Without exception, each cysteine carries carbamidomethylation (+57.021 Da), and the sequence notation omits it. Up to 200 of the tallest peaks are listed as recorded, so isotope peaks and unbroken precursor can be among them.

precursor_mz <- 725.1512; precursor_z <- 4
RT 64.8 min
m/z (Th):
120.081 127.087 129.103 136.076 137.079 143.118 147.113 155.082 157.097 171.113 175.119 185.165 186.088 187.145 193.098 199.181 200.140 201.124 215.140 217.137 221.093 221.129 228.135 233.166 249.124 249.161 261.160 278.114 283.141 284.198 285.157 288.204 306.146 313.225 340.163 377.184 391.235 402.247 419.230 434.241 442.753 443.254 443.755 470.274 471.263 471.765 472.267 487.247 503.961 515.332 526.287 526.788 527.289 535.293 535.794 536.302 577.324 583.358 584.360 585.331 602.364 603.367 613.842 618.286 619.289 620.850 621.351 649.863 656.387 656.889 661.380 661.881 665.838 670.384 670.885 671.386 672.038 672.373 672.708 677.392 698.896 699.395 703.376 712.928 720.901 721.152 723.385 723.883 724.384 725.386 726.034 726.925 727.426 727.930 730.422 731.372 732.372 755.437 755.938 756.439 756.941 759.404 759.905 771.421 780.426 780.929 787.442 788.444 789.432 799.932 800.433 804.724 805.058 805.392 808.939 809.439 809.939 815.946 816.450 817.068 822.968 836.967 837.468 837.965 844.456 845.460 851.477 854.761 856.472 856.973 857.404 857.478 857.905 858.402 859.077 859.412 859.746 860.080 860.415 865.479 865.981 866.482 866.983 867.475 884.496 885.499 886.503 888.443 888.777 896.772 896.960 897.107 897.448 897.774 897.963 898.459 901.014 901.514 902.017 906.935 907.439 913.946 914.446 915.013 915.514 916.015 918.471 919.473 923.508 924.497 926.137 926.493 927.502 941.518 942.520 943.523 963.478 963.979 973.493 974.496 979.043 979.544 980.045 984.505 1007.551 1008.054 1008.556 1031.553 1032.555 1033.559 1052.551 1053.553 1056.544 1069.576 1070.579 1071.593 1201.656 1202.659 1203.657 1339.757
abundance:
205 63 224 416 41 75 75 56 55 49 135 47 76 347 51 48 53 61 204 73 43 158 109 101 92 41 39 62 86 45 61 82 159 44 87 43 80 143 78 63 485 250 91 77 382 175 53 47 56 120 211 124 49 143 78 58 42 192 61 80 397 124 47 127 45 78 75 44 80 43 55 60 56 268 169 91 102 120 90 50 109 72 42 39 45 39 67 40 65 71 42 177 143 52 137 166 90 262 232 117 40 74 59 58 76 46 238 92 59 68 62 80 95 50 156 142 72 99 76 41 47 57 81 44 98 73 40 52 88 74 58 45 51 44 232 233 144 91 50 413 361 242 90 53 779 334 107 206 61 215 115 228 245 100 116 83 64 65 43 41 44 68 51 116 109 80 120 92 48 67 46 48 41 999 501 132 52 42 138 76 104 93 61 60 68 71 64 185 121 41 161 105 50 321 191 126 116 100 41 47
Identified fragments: int GP-CO (127.087) | int GV-CO (129.103) | Imm-Y (136.076) | Imm-Y 13C (137.079) | int AV-CO (143.118) | int GP (155.082) | int GV (157.097) | int AV (171.113) | y1 (175.119) | int QG (186.088) | int TI-CO (187.145) | int GY-CO (193.098) | int VQ-CO (200.140) | int SL (201.124) | int TI (215.140) | int GY (221.093) | int VQ (228.135) | int GYG (278.114) | int QGP (283.141) | int IAV (284.198) | int GVQ (285.157) | y2 (288.204) | b3-NH3 (340.163) | int GYGV (377.184) | y3 (402.247) | y8-NH3++ (434.241) | y8++ (442.753) | y8++ 13C (443.254) | y8++ 13C2 (443.755) | b4 (470.274) | y9++ (471.263) | y9++ 13C (471.765) | y9++ 13C2 (472.267) | b14+++ (503.961) | y4 (515.332) | y10-H2O++ (526.287) | y10-H2O++ 13C (526.788) | y10-H2O++ 13C2 (527.289) | y10++ (535.293) | y10++ 13C (535.794) | b16+++ (577.324) | b5 (583.358) | b5 13C (584.360) | b10++ (585.331) | y5 (602.364) | y5 13C (603.367) | b11++ (620.850) | b11++ 13C (621.351) | b12-H2O++ (661.380) | b12-H2O++ 13C (661.881) | b12++ (670.384) | b12++ 13C (670.885) | b12++ 13C2 (671.386) | b19+++ (672.038) | b19+++ 13C (672.373) | b19+++ 13C2 (672.708) | precursor-NH3++++ (720.901) | precursor-NH3++++ 13C (721.152) | y14++ (723.385) | y14++ 13C (723.883) | y14++ 13C2 (724.384) | b13++ (726.925) | b13++ 13C (727.426) | b13++ 13C2 (727.930) | y6 (730.422) | b14++ (755.437) | b14++ 13C (755.938) | b14++ 13C2 (756.439) | b14++ 13C3 (756.941) | y7 (787.442) | y7 13C (788.444) | b15++ (836.967) | b15++ 13C (837.468) | b15++ 13C2 (837.965) | b16-H2O++ (856.472) | b16-H2O++ 13C (856.973) | b16-H2O++ 13C2 (857.478) | b16++ (865.479) | b16++ 13C (865.981) | b16++ 13C2 (866.482) | b16++ 13C3 (866.983) | y8 (884.496) | y8 13C (885.499) | y8 13C2 (886.503) | b17++ (915.013) | b17++ 13C (915.514) | b17++ 13C2 (916.015) | y9-H2O (923.508) | y9-NH3 (924.497) | y9 (941.518) | y9 13C (942.520) | y9 13C2 (943.523) | b18++ (979.043) | b18++ 13C (979.544) | b18++ 13C2 (980.045) | b19++ (1007.551) | b19++ 13C (1008.054) | b19++ 13C2 (1008.556) | y10-NH3 (1052.551) | y10-NH3 13C (1053.553) | y10 (1069.576) | y10 13C (1070.579) | b12 (1339.757)
Assignment: AREILKDETIAVIGYGVQGPGQSLNLR
Estimated confidence: confident
Other possibilities: none
Modifications: none; Precursor error: -0.5 ppm; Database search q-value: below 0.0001; Observed mass: 2896.576 Da

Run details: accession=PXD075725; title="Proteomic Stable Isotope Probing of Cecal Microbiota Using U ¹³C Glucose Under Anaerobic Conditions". Experimental condition: organism: mouse cecal microbiota; treatment: 100% U-13C glucose labelling; medium: deoxygenated M9 medium with 0.3 g/L sodium thioglycolate; setting: anaerobic incubation. Digestion protease: trypsin. How were the spectra acquired? On Orbitrap Fusion Lumos, using HCD.